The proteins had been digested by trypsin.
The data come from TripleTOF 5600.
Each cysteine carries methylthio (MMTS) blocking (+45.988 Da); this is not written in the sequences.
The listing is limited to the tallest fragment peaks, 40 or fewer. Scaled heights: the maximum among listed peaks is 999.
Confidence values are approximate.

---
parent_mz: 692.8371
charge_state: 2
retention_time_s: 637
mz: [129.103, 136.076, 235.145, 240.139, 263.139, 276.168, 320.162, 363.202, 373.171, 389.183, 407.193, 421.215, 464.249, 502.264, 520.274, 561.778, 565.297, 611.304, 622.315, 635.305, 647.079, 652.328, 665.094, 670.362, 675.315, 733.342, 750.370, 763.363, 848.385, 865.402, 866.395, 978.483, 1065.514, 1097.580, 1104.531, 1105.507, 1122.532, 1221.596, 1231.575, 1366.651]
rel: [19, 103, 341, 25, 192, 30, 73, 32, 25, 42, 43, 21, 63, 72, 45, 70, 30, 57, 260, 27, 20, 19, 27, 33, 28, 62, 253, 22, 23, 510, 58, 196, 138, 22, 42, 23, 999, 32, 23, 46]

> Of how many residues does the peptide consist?
It contains 13 residues.

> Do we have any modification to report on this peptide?
Modifications to report: none.

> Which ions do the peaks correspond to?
{"immonium Y": 136.08, "a2": 235.15, "b2": 263.14, "y2": 276.17, "b3": 320.16, "y3": 363.20, "GSID internal": 373.17, "b4-H2O": 389.18, "b4": 407.19, "y4": 464.25, "b5-H2O": 502.26, "b5": 520.27, "y11++": 561.78, "y5": 565.30, "y12++": 611.30, "y6": 622.32, "b6": 635.31, "y7-NH3": 733.34, "y7": 750.37, "b7": 763.36, "y8-NH3": 848.39, "y8": 865.40, "y9": 978.48, "y10": 1065.51, "y11-H2O": 1104.53, "y11-NH3": 1105.51, "y11": 1122.53, "y12": 1221.60}

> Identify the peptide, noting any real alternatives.
YVGSIDQGTTSTR, near certain

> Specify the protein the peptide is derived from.
Glycerol kinase, glycosomal (GK, Q9NJP9), residues 3 to 15.